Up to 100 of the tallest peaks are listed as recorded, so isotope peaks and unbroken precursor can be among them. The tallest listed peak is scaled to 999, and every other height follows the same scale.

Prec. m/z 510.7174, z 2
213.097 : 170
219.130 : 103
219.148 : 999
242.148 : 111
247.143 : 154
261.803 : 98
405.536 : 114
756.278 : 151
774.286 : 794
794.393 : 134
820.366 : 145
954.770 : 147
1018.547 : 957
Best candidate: FVEDDTTHG [65%]; else another sequence or form [35%]
Fragment assignments: y(2) 213.097 | y(7) 774.286 | b(2) 247.143 | y(7)-18 756.278 | a(2) 219.148

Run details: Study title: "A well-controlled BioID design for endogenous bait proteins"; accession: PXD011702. Taxon: Homo sapiens. Sample conditions: strain: HCT116; material: cells; treatment: doxorubicin and biotin; dose: doxorubicin 1 µM; biotin 50 µM; time: 24 h; medium: McCoy's 5A with dialyzed FBS; extract: streptavidin enrichment of biotinylated proteins. The proteins were cleaved with trypsin. MS/MS acquired on Q Exactive. Where isotope peaks gave a fragment's charge, it was converted to its singly charged m/z.